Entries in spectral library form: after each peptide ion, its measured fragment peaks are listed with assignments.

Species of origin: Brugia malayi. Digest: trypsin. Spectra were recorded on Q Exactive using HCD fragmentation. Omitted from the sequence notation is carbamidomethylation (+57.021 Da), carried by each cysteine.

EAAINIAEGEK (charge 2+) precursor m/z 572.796
pk 101.071 137
pk 102.055 313 (a1)
pk 110.060 36
pk 110.071 155
pk 115.087 36
pk 120.081 55
pk 128.071 39
pk 128.107 44
pk 129.066 77
pk 129.102 405 (y1-H2O)
pk 130.086 252 (y1-NH3)
pk 136.076 158
pk 141.066 52
pk 141.102 60
pk 143.118 41
pk 147.113 361 (y1)
pk 152.070 36
pk 155.081 284
pk 155.118 99
pk 157.097 38
pk 157.133 313
pk 158.092 50
pk 159.076 85
pk 167.081 39
pk 169.061 51
pk 169.097 42
pk 171.076 41
pk 171.113 45
pk 173.092 425 (a2)
pk 173.128 999
pk 175.119 136
pk 181.061 38
pk 182.081 41
pk 183.076 205 (b2-H2O)
pk 183.113 105
pk 183.149 40
pk 185.128 127
pk 186.087 37
pk 186.124 55
pk 187.071 73
pk 197.128 40
pk 199.071 60
pk 200.139 389
pk 201.087 423 (b2)
pk 201.123 278
pk 203.103 45
pk 211.108 71
pk 212.103 39
pk 214.118 38
pk 215.139 48
pk 226.082 42
pk 226.118 170
pk 228.134 398
pk 239.114 36
pk 240.098 90 (internal-AEG-H2O)
pk 240.134 120
pk 243.108 38
pk 243.134 48
pk 246.126 80
pk 254.113 80 (b3-H2O)
pk 258.108 102 (internal-AEG)
pk 258.144 105 (y2-H2O)
pk 272.124 156 (b3)
pk 276.154 52 (y2)
pk 279.133 105
pk 282.144 48
pk 294.144 44
pk 299.171 170 (internal-AIN)
pk 312.154 53
pk 330.165 41
pk 333.176 316 (y3)
pk 339.202 211
pk 341.218 46 (internal-INI)
pk 354.141 59
pk 360.223 49
pk 367.197 93 (b4-H2O)
pk 417.244 39
pk 426.198 35
pk 444.208 102 (y4-H2O)
pk 462.219 171 (y4)
pk 471.255 76
pk 481.241 52 (b5-H2O)
pk 488.282 105
pk 533.256 493 (y5)
pk 594.326 83 (b6-H2O)
pk 599.315 54
pk 616.339 77
pk 617.324 42
pk 646.340 249 (y6)
pk 729.425 59
pk 743.356 96 (y7-NH3)
pk 745.380 38
pk 760.383 699 (y7)
pk 816.457 195
pk 858.366 38
pk 873.465 146 (y8)
pk 917.467 48
pk 927.484 48 (y9-NH3)
pk 944.504 173 (y9)
pk 945.500 296
Probability correct: 99%

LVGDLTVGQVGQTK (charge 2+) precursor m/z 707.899
pk 101.071 101 (Imm-Q)
pk 110.071 104
pk 120.081 121
pk 129.066 48
pk 129.102 206 (y1-H2O)
pk 130.086 65 (y1-NH3)
pk 136.076 111
pk 141.066 28
pk 141.102 27
pk 142.123 26
pk 147.112 97 (y1)
pk 155.118 53
pk 157.097 91 (internal-VG)
pk 157.133 31
pk 158.092 28 (internal-GQ-CO)
pk 159.076 28
pk 169.060 58
pk 173.055 30 (internal-GD)
pk 173.128 101 (internal-TV-CO)
pk 175.119 100
pk 183.113 111 (internal-TV-H2O)
pk 185.128 36
pk 185.165 999 (a2)
pk 186.087 166 (internal-GQ)
pk 187.144 41 (internal-LT-CO)
pk 197.128 71 (internal-LT-H2O)
pk 200.139 35
pk 201.123 191 (internal-TV)
pk 212.103 37
pk 212.139 28
pk 213.123 30
pk 213.159 364 (b2)
pk 215.139 57 (internal-LT)
pk 223.108 38
pk 226.118 78
pk 227.102 33
pk 229.118 78 (internal-DL)
pk 230.149 50 (y2-H2O)
pk 240.134 80 (internal-TVG-H2O)
pk 248.160 141 (y2)
pk 252.133 30
pk 253.227 37
pk 258.145 44 (internal-TVG)
pk 269.123 28 (internal-GQT-H2O)
pk 270.181 41 (b3)
pk 272.124 148 (internal-VGD)
pk 272.159 28
pk 283.142 40
pk 285.155 145 (internal-VGQ)
pk 286.139 78 (internal-GDL)
pk 287.133 27 (internal-GQT)
pk 296.196 37
pk 297.155 101
pk 312.154 27
pk 312.176 59
pk 315.165 79
pk 339.202 43
pk 340.184 33
pk 341.181 29
pk 351.165 64
pk 357.212 42 (a4)
pk 358.207 45 (y3-H2O)
pk 359.190 47 (y3-NH3)
pk 368.191 27
pk 369.176 118
pk 376.217 33 (y3)
pk 385.207 109 (b4)
pk 386.203 45 (internal-TVGQ)
pk 387.187 50 (internal-GDLT)
pk 398.200 35
pk 399.223 27
pk 400.254 37
pk 423.222 28
pk 428.249 65
pk 433.239 279 (y4)
pk 440.250 32
pk 468.245 94
pk 470.297 41 (a5)
pk 486.255 33
pk 498.293 36 (b5)
pk 527.319 40
pk 528.252 36
pk 532.308 159 (y5)
pk 581.329 41 (b6-H2O)
pk 599.333 36 (b6)
pk 602.289 83
pk 642.348 27
pk 660.368 40 (y6)
pk 675.319 103
pk 680.397 46 (b7-H2O)
pk 698.893 39 (p-H2O++)
pk 717.388 455 (y7)
pk 774.380 58
pk 816.456 222 (y8)
pk 917.504 291 (y9)
pk 975.463 52
pk 1030.589 82 (y10)
pk 1090.490 59
pk 1202.635 261 (y12)
pk 1203.610 109
Probability correct: 99%

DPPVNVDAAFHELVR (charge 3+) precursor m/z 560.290
pk 101.071 46
pk 102.055 43 (Imm-E)
pk 110.071 695 (Imm-H)
pk 112.087 46 (Imm-R-NH3)
pk 115.087 76
pk 116.071 54
pk 120.081 610 (Imm-F)
pk 125.071 399
pk 127.086 85
pk 129.065 49
pk 129.102 139
pk 130.065 67
pk 130.086 80
pk 131.081 53
pk 133.060 56
pk 136.075 134
pk 141.065 56
pk 141.102 71
pk 143.117 76
pk 147.112 95
pk 153.065 55
pk 156.076 44
pk 158.092 48 (y1-NH3)
pk 159.076 83 (internal-DA-CO)
pk 159.091 51
pk 167.081 196
pk 169.097 174
pk 169.133 754 (internal-PV-CO)
pk 171.076 107
pk 173.128 64
pk 175.118 360 (y1)
pk 183.112 62
pk 185.091 999 (a2)
pk 185.164 43 (internal-LV-CO)
pk 186.123 264 (internal-VN-CO)
pk 187.071 118 (internal-DA)
pk 187.107 74 (internal-VD-CO)
pk 191.117 52
pk 195.076 63 (b2-H2O)
pk 196.060 270
pk 197.091 93
pk 197.128 357 (internal-PV)
pk 201.123 63
pk 213.086 363 (b2)
pk 213.159 43 (internal-LV)
pk 214.118 209 (internal-VN)
pk 215.102 75 (internal-VD)
pk 215.138 68 (internal-EL-CO)
pk 217.133 121
pk 221.128 68
pk 230.113 110
pk 239.113 53 (internal-HE-CO)
pk 243.133 54 (internal-EL)
pk 245.127 70
pk 249.097 48 (internal-HE-H2O)
pk 250.118 85
pk 257.138 47 (internal-FH-CO)
pk 257.160 48 (y2-NH3)
pk 258.107 60 (internal-DAA)
pk 258.144 48
pk 267.108 111 (internal-HE)
pk 274.186 51 (y2)
pk 285.133 105 (internal-FH)
pk 292.128 116 (b3-H2O)
pk 310.138 134 (b3)
pk 311.170 350 (internal-PVN)
pk 327.188 135 (y5++)
pk 329.144 75 (internal-NVD)
pk 362.180 86 (internal-HEL-H2O)
pk 380.192 61 (internal-HEL)
pk 382.243 60
pk 387.270 197 (y3)
pk 400.181 51 (internal-NVDA)
pk 400.723 48 (y6++)
pk 409.745 65
pk 410.241 97 (internal-PVNV)
pk 414.176 94 (internal-FHE)
pk 489.594 141 (y13+++)
pk 516.312 240 (y4)
pk 521.945 203 (y14+++)
pk 525.267 44 (internal-PVNVD)
pk 529.273 59 (y9++)
pk 548.607 113
pk 578.806 50 (y10++)
pk 622.316 50 (b6)
pk 635.828 134 (y11++)
pk 636.330 143 (y11++ 13C)
pk 653.371 236 (y5)
pk 671.277 45
pk 685.364 114 (y12++)
pk 712.373 58
pk 733.888 607 (y13++)
pk 734.390 618 (y13++ 13C)
pk 800.438 191 (y6)
pk 818.483 137
pk 871.477 183 (y7)
pk 942.513 236 (y8)
pk 1057.540 284 (y9)
pk 1156.612 93 (y10)
pk 1270.649 95 (y11)
Probability correct: 99%

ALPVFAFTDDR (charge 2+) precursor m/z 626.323
pk 103.054 40
pk 110.071 16
pk 110.286 13
pk 112.087 16 (Imm-R-NH3)
pk 115.086 21
pk 116.070 28
pk 120.080 999 (Imm-F)
pk 129.102 60
pk 130.086 33
pk 132.080 16
pk 136.075 46
pk 141.102 20
pk 147.112 57
pk 155.081 19
pk 157.133 95 (a2)
pk 158.055 12
pk 158.092 37 (y1-NH3)
pk 159.076 28
pk 159.091 32
pk 159.112 58
pk 169.096 21
pk 169.133 289
pk 171.076 42
pk 171.112 12
pk 173.128 29
pk 175.118 142 (y1)
pk 177.101 11
pk 183.112 15
pk 185.128 45 (b2)
pk 185.164 17
pk 187.107 51
pk 187.143 14
pk 189.086 18
pk 191.117 37
pk 195.112 12
pk 197.128 159
pk 199.107 15
pk 201.122 21
pk 207.112 12
pk 212.102 14
pk 213.159 24
pk 215.138 16
pk 216.133 22
pk 219.112 30
pk 219.148 23
pk 233.164 507
pk 234.144 63
pk 240.133 57
pk 247.143 18
pk 252.134 21
pk 254.149 28
pk 256.128 12
pk 261.159 256
pk 268.164 12
pk 270.143 74
pk 273.118 22 (y2-NH3)
pk 282.179 23 (b3)
pk 284.159 11
pk 288.154 28
pk 290.145 141 (y2)
pk 296.196 13
pk 314.206 12
pk 332.195 53
pk 335.191 88
pk 339.164 27
pk 339.200 12
pk 344.196 39 (internal-PVF)
pk 345.174 11
pk 357.176 33
pk 369.175 11
pk 401.216 27
pk 405.172 14 (y3)
pk 410.202 26
pk 415.231 25 (internal-PVFA)
pk 428.212 19
pk 429.247 19
pk 430.264 19
pk 438.232 15
pk 448.274 64
pk 456.243 17
pk 500.283 12
pk 506.218 24 (y4)
pk 509.269 17
pk 527.279 16
pk 534.259 178 (y9++)
pk 547.343 24
pk 617.853 23
pk 648.389 40
pk 653.286 66 (y5)
pk 724.323 83 (y6)
pk 735.421 183
pk 778.373 11
pk 834.489 57
pk 871.390 237 (y7)
pk 921.521 145
pk 970.458 39 (y8)
pk 974.548 34
pk 992.558 376
pk 1067.510 68 (y9)
pk 1105.637 12
Probability correct: 99%